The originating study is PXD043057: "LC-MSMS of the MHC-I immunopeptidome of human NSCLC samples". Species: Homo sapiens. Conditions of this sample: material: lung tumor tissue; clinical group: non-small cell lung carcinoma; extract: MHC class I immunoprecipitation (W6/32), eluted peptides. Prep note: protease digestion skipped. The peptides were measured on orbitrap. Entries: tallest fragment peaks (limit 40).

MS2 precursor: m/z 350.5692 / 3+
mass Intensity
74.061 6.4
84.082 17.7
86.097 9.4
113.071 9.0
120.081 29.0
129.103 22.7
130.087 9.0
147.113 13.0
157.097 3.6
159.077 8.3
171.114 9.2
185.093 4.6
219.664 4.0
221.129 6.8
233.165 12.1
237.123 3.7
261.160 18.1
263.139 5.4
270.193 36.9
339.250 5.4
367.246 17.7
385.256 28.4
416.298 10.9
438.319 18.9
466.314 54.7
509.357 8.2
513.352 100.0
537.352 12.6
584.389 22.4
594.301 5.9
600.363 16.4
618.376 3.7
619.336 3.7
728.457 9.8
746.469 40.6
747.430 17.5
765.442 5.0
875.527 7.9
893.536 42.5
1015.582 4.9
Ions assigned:
- y_1, 147.113
- y_1^2, 74.061
- y_3, 416.298
- y_4, 513.352
- y_5, 584.389
- b_2, 270.193
- b_3, 367.246
- b_4, 466.314
- b_5, 537.352
- y_1-18, 129.103
- y_1-17, 130.087
- a_3, 339.250
- a_4, 438.319
- a_5, 509.357
- VA internal, 171.114
- immonium K-17, 84.082
- immonium L/I, 86.097
Suggested sequence: RLPVAPLRK
Reliability: 99%
Molecular formula: C48H88N16O10 | Calculated mass: 1048.6869 Da | Intensity explained: 56% | Bond coverage: 6 of 8 | Species: Homo sapiens